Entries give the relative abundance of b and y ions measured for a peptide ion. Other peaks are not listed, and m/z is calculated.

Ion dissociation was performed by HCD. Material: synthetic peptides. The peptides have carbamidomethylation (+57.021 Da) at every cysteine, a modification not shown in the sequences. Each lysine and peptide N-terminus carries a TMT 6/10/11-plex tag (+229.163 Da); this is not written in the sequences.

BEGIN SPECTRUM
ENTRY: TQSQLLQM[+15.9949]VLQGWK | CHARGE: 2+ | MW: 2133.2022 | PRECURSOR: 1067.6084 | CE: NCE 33
ProductMz  Abundance  annotation
619.377  100  y3
376.276  92  y1
787.451  72  b5
900.535  69  b6
747.435  60  y4
674.367  58  b4
860.519  55  y5
1028.594  50  b7
459.276  37  b2
562.355  31  y2
331.218  29  b1
546.308  26  b3
959.588  25  y6
1234.682  11  y8
1175.629  10  b8
1274.698  9  b9
1106.623  8  y7
1515.840  7  b11
1347.766  6  y9
1387.782  6  b10
1460.850  4  y10
1572.862  3  b12
END SPECTRUM

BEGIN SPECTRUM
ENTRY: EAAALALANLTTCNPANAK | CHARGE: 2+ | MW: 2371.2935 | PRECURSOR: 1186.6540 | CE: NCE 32
ProductMz  Abundance  annotation
756.445  100  b6
685.408  78  b5
572.324  69  b4
729.446  65  y5
869.529  65  b7
940.567  46  b8
376.276  38  y1
501.287  33  b3
430.250  27  b2
359.213  25  b1
1054.609  24  b9
1205.615  24  y9
843.489  23  y6
447.313  22  y2
561.356  19  y3
1104.567  19  y8
1167.693  18  b10
1003.519  16  y7
1432.742  16  y11
1503.779  16  y12
1268.741  7  b11
END SPECTRUM

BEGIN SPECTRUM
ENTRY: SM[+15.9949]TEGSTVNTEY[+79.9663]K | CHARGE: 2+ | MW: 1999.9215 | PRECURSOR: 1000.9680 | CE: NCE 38
ProductMz  Abundance  annotation
376.276  100  y1
963.439  80  y5
619.305  79  y2
317.202  72  b1
849.396  53  y4
1307.608  38  y9
694.328  28  b4
748.348  23  y3
939.429  23  b7
1163.555  23  y7
1062.507  22  y6
464.238  18  b2
1436.651  18  y10
838.381  16  b6
1152.540  12  b9
1537.698  12  y11
END SPECTRUM

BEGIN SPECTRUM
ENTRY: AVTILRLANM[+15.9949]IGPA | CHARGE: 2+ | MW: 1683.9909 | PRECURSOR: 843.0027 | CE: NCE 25
ProductMz  Abundance  annotation
721.442  100  b11++
749.952  95  b12++
187.108  21  y2
400.276  19  b2
301.207  17  b1
664.900  17  b10++
244.129  15  y3
1384.798  11  y13
1067.714  10  b8
618.292  9  y6
614.407  8  b4
1285.730  8  y12
1071.598  7  y10
357.213  6  y4
501.323  6  b3
727.492  6  b5
883.593  6  b6
958.514  6  y9
1181.757  5  b9
689.329  4  y7
END SPECTRUM

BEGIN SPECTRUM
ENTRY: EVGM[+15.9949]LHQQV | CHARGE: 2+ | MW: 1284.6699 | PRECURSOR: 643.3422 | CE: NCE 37
ProductMz  Abundance  annotation
775.422  100  b5
662.338  97  b4
456.744  90  b6++
520.773  87  b7++
515.303  51  b3
359.213  41  b1
511.262  30  y4
458.281  28  b2
584.803  28  b8++
912.481  26  b6
374.203  14  y3
246.145  10  y2
118.086  7  y1
624.346  4  y5
1040.540  1  b7
END SPECTRUM